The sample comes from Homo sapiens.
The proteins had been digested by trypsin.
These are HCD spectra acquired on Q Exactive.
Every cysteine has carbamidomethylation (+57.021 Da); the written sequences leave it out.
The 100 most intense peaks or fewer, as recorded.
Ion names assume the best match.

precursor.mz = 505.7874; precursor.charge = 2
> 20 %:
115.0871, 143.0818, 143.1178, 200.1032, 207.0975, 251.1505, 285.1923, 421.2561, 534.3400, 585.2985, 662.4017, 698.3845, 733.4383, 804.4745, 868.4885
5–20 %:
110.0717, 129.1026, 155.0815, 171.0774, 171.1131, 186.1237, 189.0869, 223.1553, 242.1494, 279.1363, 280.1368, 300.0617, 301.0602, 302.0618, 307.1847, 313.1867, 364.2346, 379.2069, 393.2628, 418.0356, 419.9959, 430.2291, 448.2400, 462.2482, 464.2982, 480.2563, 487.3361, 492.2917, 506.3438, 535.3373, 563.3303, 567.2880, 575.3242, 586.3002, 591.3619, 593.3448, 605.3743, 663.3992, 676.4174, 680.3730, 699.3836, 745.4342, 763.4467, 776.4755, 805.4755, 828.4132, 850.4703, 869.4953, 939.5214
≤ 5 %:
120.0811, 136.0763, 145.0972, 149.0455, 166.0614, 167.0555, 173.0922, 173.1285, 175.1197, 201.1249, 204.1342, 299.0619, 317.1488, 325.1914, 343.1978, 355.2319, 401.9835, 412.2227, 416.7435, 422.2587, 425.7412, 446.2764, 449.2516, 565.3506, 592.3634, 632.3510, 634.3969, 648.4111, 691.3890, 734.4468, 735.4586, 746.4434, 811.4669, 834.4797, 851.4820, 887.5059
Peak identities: y2 +TS (207.10) | y5 +LGA (448.24) | y6 +H (585.30) | y7 +I (698.38) | y8 +I (811.47) | y9 +G (868.49) | y10 +A (939.52) | b2 +AA (143.08) | b3 +G (200.10) | b4 +I (313.19) | b6 +IH (563.33) | b7 +L (676.42) | b8 +G (733.44) | b9 +A (804.47) | y2-H2O (189.09) | y4-H2O (317.15) | y5-H2O (430.23) | y6-H2O (567.29) | y7-H2O (680.37) | y9-H2O (850.47) | y9-H2O++ (425.74) | b10-H2O (887.51) | a2 (115.09) | a4 (285.19) | a6 (535.34) | a9 (776.48) | int GI-CO (143.12) | int AT-CO (145.10) | int AT-H2O (155.08) | int GI (171.11) | int AT (173.09) | int IH-CO (223.16) | int AGI (242.15) | int IH (251.15) | int LGAT (343.20) | int AGII (355.23) | int IIH (364.23) | int HLGA (379.21) | int GIIH (421.26) | imm(H) (110.07) | int GIIH isotope (422.26) | y6 isotope (586.30) | y7 isotope (699.38) | b8 isotope (734.45) | b9 isotope (805.48) | y9 isotope (869.50)
Call: AAGIIHLGATS
Chance of being right: 0.99
Mods: none | Molecular formula: C44H75N13O14 | Theoretical neutral mass: 1009.5556 Da | Mass error: +4.6 ppm | Intensity explained: 68% | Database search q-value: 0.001 | Protein: Adenylosuccinate lyase (ADSL, P30566) | Residues: 102-112 | Species: Homo sapiens | Observed mass: 1009.560 Da | Cleavage: one end was not made by the enzyme | Order not fixed by the main ion series: T10-S11